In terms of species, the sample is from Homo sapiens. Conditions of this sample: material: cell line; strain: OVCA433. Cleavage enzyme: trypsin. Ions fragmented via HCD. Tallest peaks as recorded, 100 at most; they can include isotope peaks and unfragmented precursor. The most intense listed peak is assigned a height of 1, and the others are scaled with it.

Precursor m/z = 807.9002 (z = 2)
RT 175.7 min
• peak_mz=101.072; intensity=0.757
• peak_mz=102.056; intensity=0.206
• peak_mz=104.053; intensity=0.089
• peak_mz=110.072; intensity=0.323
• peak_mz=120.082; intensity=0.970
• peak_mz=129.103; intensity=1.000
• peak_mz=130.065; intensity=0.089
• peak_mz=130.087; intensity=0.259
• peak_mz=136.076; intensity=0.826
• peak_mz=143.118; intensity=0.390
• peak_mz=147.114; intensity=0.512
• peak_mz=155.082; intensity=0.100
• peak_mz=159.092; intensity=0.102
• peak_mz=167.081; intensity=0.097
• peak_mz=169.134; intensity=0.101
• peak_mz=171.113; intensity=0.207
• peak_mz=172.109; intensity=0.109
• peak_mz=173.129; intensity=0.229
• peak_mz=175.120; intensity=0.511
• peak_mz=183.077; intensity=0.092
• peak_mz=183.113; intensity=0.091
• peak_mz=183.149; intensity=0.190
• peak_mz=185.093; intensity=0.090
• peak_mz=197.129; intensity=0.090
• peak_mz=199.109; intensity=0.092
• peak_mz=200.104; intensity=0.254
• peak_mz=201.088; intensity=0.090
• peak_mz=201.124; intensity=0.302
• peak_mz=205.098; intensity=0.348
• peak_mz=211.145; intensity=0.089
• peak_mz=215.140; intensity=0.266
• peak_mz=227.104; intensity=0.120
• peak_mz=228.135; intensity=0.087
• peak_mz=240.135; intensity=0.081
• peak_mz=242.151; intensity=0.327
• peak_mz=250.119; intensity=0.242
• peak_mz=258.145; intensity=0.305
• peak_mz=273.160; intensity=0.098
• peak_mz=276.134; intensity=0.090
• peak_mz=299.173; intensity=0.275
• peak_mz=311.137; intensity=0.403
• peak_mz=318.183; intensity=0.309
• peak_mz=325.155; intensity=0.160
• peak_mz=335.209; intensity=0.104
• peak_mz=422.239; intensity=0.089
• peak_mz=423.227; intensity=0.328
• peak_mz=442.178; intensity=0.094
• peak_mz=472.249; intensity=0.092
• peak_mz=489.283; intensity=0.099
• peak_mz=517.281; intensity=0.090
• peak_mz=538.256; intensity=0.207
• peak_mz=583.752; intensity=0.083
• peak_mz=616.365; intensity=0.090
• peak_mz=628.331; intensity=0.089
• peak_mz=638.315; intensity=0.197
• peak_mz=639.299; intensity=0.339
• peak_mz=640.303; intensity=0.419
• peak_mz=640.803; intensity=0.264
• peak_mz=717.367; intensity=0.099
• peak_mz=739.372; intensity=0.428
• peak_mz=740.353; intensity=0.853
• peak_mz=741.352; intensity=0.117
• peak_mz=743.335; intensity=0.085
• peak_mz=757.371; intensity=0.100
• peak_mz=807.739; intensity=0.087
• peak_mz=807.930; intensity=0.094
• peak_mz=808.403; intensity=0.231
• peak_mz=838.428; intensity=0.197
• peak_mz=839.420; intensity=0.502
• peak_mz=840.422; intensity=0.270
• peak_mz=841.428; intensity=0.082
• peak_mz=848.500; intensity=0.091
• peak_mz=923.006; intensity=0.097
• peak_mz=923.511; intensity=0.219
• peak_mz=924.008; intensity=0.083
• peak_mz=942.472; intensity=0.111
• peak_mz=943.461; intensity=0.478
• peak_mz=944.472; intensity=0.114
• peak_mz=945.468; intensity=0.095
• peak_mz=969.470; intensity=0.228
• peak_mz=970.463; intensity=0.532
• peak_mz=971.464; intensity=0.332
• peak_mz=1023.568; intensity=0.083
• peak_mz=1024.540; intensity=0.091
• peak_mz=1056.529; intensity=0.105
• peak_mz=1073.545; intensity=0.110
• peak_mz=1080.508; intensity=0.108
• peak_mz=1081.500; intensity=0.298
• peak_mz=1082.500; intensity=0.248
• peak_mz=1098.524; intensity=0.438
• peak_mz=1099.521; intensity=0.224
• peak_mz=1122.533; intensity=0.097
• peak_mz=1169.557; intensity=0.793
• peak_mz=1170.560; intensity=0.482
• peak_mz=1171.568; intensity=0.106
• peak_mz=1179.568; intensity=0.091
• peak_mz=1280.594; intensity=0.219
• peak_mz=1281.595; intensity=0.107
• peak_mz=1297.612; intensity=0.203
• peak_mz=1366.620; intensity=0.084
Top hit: FGIQAQMVTTDFQ(deam)K, 99%
Mods: deamidation on Q13 | Molecular formula: C72H111N17O23S | Intensity explained: 53% | Protein match: Proteasome subunit beta type-3 (PSMB3, P49720) | Residues: 28-41 | Precursor neutral mass: 1613.786 Da | Order taken from the database: F1-G2, F12-Q13
Ion assignments: 101.072 is immonium Q, 104.053 is immonium M, 120.082 is immonium F, 129.103 is y1-H2O, 130.087 is y1-NH3, 147.114 is y1, 205.098 is b2, 258.145 is y2-H2O, 299.173 is internal-GIQ, 318.183 is b3, 423.227 is y3, 489.283 is a5, 517.281 is b5, 538.256 is y4, 639.299 is y5, 640.303 is y11-H2O 2+, 640.803 is y11-H2O 2+ 13C, 740.353 is y6, 741.352 is y6 13C, 839.420 is y7, 840.422 is y7 13C, 841.428 is y7 13C2, 970.463 is y8, 971.464 is y8 13C, 1080.508 is y9-H2O, 1081.500 is y9-NH3, 1082.500 is y9-NH3 13C, 1098.524 is y9, 1099.521 is y9 13C, 1169.557 is y10, 1170.560 is y10 13C, 1171.568 is y10 13C2, 1280.594 is y11-NH3, 1281.595 is y11-NH3 13C, 1297.612 is y11